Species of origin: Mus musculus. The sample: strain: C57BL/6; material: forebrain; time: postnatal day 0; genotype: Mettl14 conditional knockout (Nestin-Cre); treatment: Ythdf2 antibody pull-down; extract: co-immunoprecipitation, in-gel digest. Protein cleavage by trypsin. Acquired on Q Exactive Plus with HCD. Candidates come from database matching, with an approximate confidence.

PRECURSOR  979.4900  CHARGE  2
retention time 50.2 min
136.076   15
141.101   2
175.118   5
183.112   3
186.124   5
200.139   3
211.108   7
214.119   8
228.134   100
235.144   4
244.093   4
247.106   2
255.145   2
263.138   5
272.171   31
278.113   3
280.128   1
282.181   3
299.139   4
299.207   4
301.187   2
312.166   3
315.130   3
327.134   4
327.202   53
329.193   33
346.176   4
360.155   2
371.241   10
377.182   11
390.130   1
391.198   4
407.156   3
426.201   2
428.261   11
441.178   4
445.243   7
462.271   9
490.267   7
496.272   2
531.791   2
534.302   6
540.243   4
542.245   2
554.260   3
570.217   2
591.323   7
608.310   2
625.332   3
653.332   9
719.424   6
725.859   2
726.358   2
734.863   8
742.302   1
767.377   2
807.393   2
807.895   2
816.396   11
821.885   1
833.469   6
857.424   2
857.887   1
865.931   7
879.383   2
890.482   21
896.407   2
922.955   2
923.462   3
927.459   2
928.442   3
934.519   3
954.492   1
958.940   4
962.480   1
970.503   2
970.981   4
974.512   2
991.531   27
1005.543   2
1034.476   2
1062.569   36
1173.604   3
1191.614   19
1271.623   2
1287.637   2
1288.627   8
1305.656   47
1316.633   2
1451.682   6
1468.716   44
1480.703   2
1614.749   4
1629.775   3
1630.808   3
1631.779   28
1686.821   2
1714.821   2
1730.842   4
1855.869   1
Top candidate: INVYYNEATGNK[Carbamidomethyl]YVPR
How sure: leaning
Neutral mass: 1956.965 Da
Assignments:
Imm-Y	136.076
y1	175.118
int. NV-CO	186.124
a2	200.139
b2-NH3	211.108
int. NV	214.119
b2	228.134
int. VY-CO	235.144
int. NE	244.093
y2-NH3	255.145
int. VY	263.138
y2	272.171
int. YN	278.113
int. YY-CO	299.139
a3	299.207
int. NEA	315.130
int. YY	327.134
b3	327.202
y3	371.241
int. NVY	377.182
int. YNE	407.156
int. VYY	426.201
int. YYN	441.178
a4	462.271
b4	490.267
y8++	496.272
y9++	531.791
y4	534.302
int. NVYY	540.243
int. YYNE	570.217
a5	625.332
b5	653.332
y5	719.424
y12-H2O++	725.859
y12-NH3++	726.358
y12++	734.863
b6	767.377
y13-H2O++	807.393
y13-NH3++	807.895
y13++	816.396
y6	833.469
y14-NH3++	857.424
y14++	865.931
b7-NH3	879.383
y7	890.482
b7	896.407
y15++	922.955
y15++ isotope	923.462
precursor-H2O++	970.503
precursor-NH3++	970.981
y8-NH3	974.512
y8	991.531
y9	1062.569
y10-H2O	1173.604
y10	1191.614
y11-H2O	1287.637
y11-NH3	1288.627
y11	1305.656
y12-NH3	1451.682
y12	1468.716
y13-NH3	1614.749
y13	1631.779
b14	1686.821
y14	1730.842